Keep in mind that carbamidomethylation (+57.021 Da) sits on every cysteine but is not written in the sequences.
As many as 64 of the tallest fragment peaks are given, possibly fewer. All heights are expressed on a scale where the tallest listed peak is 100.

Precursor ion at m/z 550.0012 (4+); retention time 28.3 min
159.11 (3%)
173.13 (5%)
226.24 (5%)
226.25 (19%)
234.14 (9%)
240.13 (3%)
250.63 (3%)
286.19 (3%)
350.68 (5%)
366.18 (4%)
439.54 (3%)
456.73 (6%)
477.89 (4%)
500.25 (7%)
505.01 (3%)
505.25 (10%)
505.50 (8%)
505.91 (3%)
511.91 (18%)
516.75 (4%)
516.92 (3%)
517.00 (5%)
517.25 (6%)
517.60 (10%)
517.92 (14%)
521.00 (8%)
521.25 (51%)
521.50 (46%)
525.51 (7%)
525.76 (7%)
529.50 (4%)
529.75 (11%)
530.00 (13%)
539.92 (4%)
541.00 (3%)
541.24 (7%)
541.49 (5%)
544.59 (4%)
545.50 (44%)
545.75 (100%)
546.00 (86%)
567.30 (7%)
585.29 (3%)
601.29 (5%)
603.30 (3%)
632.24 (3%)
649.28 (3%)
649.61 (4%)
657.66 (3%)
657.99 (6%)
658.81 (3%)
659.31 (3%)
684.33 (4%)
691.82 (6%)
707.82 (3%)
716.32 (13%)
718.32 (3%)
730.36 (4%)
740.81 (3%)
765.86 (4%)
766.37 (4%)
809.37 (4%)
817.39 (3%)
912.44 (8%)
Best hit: QGS[Phospho]KVSVDM[Oxidation]EKPDVTHESK, leaning; or QGSKVS[Phospho]VDM[Oxidation]EKPDVTHESK, doubtful
Localization is not certain.
Annotation for the leading candidate: 234.14 = y2, 500.25 = y4, 250.63 = y4 2+, 601.29 = y5, 350.68 = y6 2+, 912.44 = y8, 456.73 = y8 2+, 585.29 = y10 2+, 658.81 = y11 2+, 439.54 = y11 3+, 716.32 = y12 2+, 477.89 = y12 3+, 765.86 = y13 2+, 809.37 = y14 2+, 539.92 = y14 3+, 684.33 = y12-CH4SO 2+, 707.82 = y12-NH3 2+, 740.81 = b13-NH3 2+, 525.51 = precursor-H3PO4 4+, 545.50 = precursor-H2O 4+, 545.75 = precursor-NH3 4+, 525.76 = precursor-H3PO4 4+ isotope, 546.00 = precursor-NH3 4+ isotope, 659.31 = y11 2+ isotope

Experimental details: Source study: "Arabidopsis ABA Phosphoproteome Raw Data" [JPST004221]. Species: Arabidopsis thaliana. Experimental condition: strain: Col-0; genotype: wild type; material: root; treatment: abscisic acid (ABA); dose: 50 µM; time: 0 min; extract: phosphopeptide enrichment (HAMMOC). The sample was digested using trypsin. Data were collected with HCD fragmentation on Q Exactive.